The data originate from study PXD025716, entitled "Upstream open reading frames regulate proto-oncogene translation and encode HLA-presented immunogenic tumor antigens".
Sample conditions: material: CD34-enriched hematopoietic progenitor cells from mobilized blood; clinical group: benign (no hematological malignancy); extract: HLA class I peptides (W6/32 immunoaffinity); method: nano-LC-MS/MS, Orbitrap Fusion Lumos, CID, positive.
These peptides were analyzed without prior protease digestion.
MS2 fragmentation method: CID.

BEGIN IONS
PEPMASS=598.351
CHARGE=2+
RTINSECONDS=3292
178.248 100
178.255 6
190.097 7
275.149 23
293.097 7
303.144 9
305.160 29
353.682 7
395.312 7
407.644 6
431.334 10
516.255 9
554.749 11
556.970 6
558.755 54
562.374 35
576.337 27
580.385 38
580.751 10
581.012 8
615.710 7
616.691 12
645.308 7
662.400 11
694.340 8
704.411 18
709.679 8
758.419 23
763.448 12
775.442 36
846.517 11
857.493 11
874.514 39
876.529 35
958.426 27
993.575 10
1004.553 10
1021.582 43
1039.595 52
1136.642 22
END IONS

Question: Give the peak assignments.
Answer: 662.400 is y6, 763.448 is y7, 876.529 is y8, 1039.595 is y9, 704.411 is b6, 775.442 is b7, 874.514 is b8, 1021.582 is b9, 305.160 is y2-NH3, 303.144 is b2-NH3, 758.419 is b7-NH3, 857.493 is b8-NH3, 1004.553 is b9-NH3, 846.517 is a8

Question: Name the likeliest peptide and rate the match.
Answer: RYLTVAAVFR
Estimated probability: 0.99

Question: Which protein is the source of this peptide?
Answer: Tubulin beta-4A chain (TUBB4A, P04350), residues 309 to 318; it is shared, with other genes numbering 2.

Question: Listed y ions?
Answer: y6, y7, y8 and y9.

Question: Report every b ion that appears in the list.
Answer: b6, b7, b8 and b9.